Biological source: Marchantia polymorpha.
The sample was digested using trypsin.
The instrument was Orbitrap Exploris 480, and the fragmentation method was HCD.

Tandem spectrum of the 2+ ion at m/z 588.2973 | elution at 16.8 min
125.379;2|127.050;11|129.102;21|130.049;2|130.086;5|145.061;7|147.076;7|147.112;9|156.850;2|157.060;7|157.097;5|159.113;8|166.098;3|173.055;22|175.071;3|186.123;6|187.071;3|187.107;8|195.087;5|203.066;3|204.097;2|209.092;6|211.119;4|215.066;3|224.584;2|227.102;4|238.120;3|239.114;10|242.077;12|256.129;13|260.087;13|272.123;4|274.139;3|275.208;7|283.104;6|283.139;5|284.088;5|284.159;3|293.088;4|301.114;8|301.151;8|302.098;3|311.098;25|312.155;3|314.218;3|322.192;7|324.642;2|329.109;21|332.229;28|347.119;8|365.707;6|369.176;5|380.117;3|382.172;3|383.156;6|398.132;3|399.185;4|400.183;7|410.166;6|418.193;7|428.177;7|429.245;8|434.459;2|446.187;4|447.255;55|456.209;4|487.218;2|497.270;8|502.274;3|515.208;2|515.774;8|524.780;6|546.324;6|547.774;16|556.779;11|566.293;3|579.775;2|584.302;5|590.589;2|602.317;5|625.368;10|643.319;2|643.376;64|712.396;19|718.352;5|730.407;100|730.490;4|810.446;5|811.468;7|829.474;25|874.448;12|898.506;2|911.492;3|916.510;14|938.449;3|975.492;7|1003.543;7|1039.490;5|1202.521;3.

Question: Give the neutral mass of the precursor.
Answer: Mass (neutral) 1174.580 Da, computed as (m/z − 1.00728) × 2.

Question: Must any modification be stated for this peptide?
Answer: Yes, record deamidation on N9.

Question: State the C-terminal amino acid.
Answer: That is lysine (K).

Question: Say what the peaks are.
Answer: y1 (147.11), y2 (275.21), y3 (332.23), y4 (447.26), y5 (546.32), y6 (643.38), y6++ (322.19), y7 (730.41), y7++ (365.71), y8 (829.47), y9 (916.51), y10 (1003.54), y10++ (502.27), b2 (173.06), b3 (260.09), b4 (347.12), b5 (446.19), y1-H2O (129.10), y1-NH3 (130.09), y3-H2O (314.22), y4-H2O (429.25), y7-H2O (712.40), y8-H2O (811.47), b3-H2O (242.08), b4-H2O (329.11), b5-H2O (428.18), b6-H2O (515.21), a2 (145.06), a5 (418.19), internal SS-CO (147.08), internal SS-H2O (157.06), internal SV-CO (159.11), internal SS (175.07), internal GK (186.12), internal SV (187.11), internal DS (203.07), internal SSV-H2O (256.13), internal VN[Deamidated]G (272.12), internal SSV (274.14), internal VSP (284.16), internal N[Deamidated]GK (301.15), internal PVN[Deamidated] (312.16), internal PVN[Deamidated]G (369.18), internal SPVN[Deamidated] (399.19), internal PVN[Deamidated]GK (497.27)

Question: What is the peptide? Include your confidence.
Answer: GDSSVSPVN[Deamidated]GKK
How sure: 99%

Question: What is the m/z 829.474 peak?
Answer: The peak at m/z 829.474 is the ion y8, which here means the last 8 residues (VSPVNGKK), charge 1+.

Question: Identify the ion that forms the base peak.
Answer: The ion at m/z 730.407 is y7, corresponding to the last 7 residues (SPVNGKK), charge 1+.

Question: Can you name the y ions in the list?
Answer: y1, y2, y3, y4, y5, y6, y7, y8, y9 and y10.